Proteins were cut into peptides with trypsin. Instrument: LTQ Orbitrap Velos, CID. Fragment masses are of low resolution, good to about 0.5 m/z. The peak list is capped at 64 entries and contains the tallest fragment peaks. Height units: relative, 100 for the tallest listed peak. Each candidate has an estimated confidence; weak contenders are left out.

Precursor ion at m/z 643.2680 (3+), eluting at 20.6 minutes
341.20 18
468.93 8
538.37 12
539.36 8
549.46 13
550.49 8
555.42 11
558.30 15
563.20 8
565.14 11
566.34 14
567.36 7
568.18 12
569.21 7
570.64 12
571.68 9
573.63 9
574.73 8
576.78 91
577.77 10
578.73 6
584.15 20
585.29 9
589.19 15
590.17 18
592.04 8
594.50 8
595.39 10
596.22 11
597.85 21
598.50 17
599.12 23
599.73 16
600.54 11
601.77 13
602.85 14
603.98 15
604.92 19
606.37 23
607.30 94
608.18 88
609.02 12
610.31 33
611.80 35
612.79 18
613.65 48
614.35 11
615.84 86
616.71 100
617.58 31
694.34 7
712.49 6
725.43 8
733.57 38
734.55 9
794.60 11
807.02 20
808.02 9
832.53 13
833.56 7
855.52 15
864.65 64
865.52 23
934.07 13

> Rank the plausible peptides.
AEDM[Oxidation]Y[Phospho]SAQSHQAATPPK [probable]; or AEDM[Oxidation]YSAQSHQAAT[Phospho]PPK [unlikely]
The doubt is over which residue is modified.

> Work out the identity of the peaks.
ion	m/z
y3	341.20
y9(2+)	468.93
y6-H2O	566.34
y15(3+)	576.78
y6	584.15
y6+i	585.29
y12(2+)	611.80
y7-H2O	694.34
y7	712.49
y13(2+)	733.57
b14(2+)	794.60
y14(2+)	807.02
y15(2+)	864.65

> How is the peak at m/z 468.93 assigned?
The ion y9(2+) gives the peak at m/z 468.93; it corresponds to the last 9 residues (SHQAATPPK), charge 2+.